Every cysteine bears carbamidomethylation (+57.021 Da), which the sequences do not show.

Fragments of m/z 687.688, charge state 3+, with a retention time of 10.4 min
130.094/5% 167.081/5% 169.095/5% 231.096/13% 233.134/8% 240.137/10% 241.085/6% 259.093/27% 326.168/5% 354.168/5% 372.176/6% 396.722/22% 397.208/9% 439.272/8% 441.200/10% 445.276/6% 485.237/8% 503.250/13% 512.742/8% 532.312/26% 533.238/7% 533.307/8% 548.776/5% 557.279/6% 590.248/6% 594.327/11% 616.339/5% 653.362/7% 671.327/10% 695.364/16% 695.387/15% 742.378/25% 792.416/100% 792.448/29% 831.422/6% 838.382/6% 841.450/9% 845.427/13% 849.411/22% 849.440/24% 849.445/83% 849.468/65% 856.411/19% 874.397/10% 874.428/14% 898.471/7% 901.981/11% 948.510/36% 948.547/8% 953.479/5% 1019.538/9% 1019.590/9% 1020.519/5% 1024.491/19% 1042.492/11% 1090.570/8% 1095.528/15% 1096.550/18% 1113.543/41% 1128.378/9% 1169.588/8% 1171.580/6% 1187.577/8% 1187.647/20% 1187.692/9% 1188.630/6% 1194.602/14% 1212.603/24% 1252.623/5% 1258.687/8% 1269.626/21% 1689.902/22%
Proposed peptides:
1. EEISTDKAPAAVGPYSQGIK (99%)
Chemical formula: C90H145N23O32
Intensity explained: 61%
Cleavages seen: 12 of 19
Stretches of unproven order: S4-K7, Q17-K20
Ions assigned:
231.096 → a2
241.085 → b2-H2O
259.093 → b2
354.168 → b3-H2O
372.176 → b3
396.722 → y7++
441.200 → b4-H2O
445.276 → y4
512.742 → b10-H2O++
532.312 → y5
533.238 → int PYSQG
557.279 → b11++
594.327 → y12++
695.364 → y6
792.416 → y7
831.422 → y8-H2O
845.427 → y17++
849.445 → y8
856.411 → b8-H2O
874.428 → b8
901.981 → y18++
948.510 → y9
1019.538 → y10
1024.491 → b10-H2O
1042.492 → b10
1090.570 → y11
1095.528 → b11-H2O
1113.543 → b11
1187.647 → y12
1194.602 → b12-H2O
1212.603 → b12
1252.623 → b13-NH3
1258.687 → y13
1269.626 → b13
1689.902 → y17

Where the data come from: The peptides result from digestion with trypsin. Recorded on TripleTOF 5600.